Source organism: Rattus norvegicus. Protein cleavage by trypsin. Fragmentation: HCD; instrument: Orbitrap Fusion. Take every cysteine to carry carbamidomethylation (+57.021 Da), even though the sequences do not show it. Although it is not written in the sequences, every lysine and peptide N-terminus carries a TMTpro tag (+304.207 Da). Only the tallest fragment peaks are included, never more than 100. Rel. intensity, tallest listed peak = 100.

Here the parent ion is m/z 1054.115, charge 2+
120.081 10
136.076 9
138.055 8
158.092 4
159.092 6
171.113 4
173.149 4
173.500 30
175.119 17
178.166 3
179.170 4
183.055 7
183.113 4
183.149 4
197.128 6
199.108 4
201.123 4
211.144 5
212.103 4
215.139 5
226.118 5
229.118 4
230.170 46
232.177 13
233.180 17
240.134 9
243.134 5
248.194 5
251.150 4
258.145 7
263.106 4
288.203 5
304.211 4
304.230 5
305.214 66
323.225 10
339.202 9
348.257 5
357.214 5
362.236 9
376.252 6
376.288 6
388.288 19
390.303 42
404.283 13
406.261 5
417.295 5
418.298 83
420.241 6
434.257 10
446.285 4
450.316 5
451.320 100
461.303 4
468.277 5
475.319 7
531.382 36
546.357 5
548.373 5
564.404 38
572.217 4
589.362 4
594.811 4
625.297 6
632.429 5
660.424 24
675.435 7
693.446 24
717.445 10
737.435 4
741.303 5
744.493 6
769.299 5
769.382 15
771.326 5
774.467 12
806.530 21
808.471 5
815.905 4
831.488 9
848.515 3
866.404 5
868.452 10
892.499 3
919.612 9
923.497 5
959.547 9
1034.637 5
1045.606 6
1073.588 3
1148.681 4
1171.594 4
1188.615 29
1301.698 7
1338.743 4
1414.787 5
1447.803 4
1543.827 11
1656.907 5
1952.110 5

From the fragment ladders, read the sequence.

Taking the precursor at m/z 1054.115 with its charge of 2+, we get a neutral mass of 2106.215 Da.

y ions: C-terminus first, starting mass water plus a proton (19.018):
y1 451.320: +432.302 = K(+304.21)
y2 564.404: +113.084 = L/I
y3 693.446: +129.042 = E
y4 806.530: +113.084 = L/I
y5 919.612: +113.082 = L/I
y6 1034.637: +115.025 = D
y7 1148.681: +114.044 = N
y? 1447.803: +299.122 = residues left unassigned
From the final y ion to the full peptide (MH+): 659.42 = residues left unassigned

Here is the b series, read from the N-terminus and starting from a proton (1.007):
b1 418.298: +417.291 = L/I with the terminal +304.21
b2 531.382: +113.084 = L/I
b3 660.424: +129.042 = E
b4 717.445: +57.021 = G
b5 774.467: +57.022 = G
b6 831.488: +57.021 = G
b7 959.547: +128.059 = Q
b8 1073.588: +114.041 = N
b9 1188.615: +115.027 = D
b10 1301.698: +113.083 = L/I
b11 1414.787: +113.089 = L/I
b12 1543.827: +129.040 = E
b13 1656.907: +113.080 = L/I
Whole peptide (MH+, less water) minus the last b ion: 432.31 = K(+304.21)

The peptide matched here is ILEGGGQNDILEIK; its mass is calculated as 2106.218 Da. Note that the steps do not separate L from I.

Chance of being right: 0.99
Explained peaks:
| m/z | ion |
|---|---|
| 451.32 | y_1 |
| 564.40 | y_2 |
| 693.45 | y_3 |
| 806.53 | y_4 |
| 919.61 | y_5 |
| 1034.64 | y_6 |
| 1148.68 | y_7 |
| 1447.80 | y_11 |
| 418.30 | b_1 |
| 531.38 | b_2 |
| 660.42 | b_3 |
| 717.45 | b_4 |
| 774.47 | b_5 |
| 831.49 | b_6 |
| 959.55 | b_7 |
| 1073.59 | b_8 |
| 1188.62 | b_9 |
| 1301.70 | b_10 |
| 1414.79 | b_11 |
| 1543.83 | b_12 |
| 1656.91 | b_13 |
| 675.44 | y_3-H2O |
| 1171.59 | b_9-NH3 |
| 390.30 | a_1 |
| 632.43 | a_3 |
| 1045.61 | parent-NH3++ |
| 201.12 | internal DI-CO |
| 215.14 | internal LE-CO |
| 229.12 | internal DI |
| 243.13 | internal LE |
| 305.21 | whole tag |